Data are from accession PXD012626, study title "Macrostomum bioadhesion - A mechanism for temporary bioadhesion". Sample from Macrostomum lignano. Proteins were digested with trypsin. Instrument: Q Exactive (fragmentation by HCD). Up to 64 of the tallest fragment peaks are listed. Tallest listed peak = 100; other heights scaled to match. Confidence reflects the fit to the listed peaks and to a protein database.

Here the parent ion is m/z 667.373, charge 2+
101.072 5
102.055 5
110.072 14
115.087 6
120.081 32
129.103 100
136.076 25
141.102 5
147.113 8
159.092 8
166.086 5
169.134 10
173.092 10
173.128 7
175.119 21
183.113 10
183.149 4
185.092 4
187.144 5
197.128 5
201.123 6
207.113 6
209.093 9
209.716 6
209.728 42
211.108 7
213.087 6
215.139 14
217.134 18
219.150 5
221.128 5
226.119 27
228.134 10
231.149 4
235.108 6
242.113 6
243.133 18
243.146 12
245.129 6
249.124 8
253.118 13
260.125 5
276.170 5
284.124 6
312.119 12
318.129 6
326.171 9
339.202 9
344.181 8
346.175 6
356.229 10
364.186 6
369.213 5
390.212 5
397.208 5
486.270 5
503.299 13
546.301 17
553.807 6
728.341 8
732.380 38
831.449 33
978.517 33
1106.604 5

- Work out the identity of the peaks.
  175.119 y1 +R, 546.301 y5, 732.380 y6 +W, 831.449 y7 +V, 978.517 y8 +F, 1106.604 y9 +K, 553.807 y9²⁺, 228.134 b2 +LN, 356.229 b3 +K, 503.299 b4 +F, 211.108 b2-NH3, 339.202 b3-NH3, 486.270 b4-NH3, 390.212 internal NKF, 101.072 immonium Q, 120.081 immonium F, 159.092 immonium W

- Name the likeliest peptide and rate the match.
  LNKFVWSQGVR
Confidence in the match: high, 99%

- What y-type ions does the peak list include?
  y1, y5, y6, y7, y8 and y9.

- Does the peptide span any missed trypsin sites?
  The chain stayed uncut after K3, which makes 1.

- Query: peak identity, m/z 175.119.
  The ion y1 accounts for m/z 175.119: the last residue (R), charge 1+.

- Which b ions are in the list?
  b2, b3 and b4.